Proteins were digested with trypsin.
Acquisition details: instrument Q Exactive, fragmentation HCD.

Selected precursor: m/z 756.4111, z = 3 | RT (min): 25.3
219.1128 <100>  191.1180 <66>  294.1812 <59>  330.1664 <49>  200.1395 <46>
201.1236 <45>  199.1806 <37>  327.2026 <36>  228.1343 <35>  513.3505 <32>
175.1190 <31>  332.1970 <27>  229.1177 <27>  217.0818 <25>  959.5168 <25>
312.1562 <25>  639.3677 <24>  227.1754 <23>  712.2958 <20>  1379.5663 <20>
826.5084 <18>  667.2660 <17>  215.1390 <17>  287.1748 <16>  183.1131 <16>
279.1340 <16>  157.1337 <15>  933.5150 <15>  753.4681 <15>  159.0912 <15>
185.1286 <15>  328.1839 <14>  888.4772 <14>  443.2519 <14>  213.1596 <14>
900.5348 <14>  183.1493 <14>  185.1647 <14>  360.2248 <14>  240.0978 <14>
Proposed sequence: NLVLDVLEQQGVATAEQVAAAK
Reliability: 0.90
Also possible: none
Modifications: none
Chemical formula: C98H167N27O34
Calculated monoisotopic mass: 2266.2169 Da
Mass error: -2.4 ppm
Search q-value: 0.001
Observed mass: 2266.211 Da
Order not shown by the fragments: N1-L2, L4-V12, T14-E16, Q17-V18, A19-K22
Peak assignments: 360.2248 = y4, 294.1812 = y6^2, 888.4772 = y9, 959.5168 = y10, 228.1343 = b2, 327.2026 = b3, 201.1236 = y2-NH3, 200.1395 = a2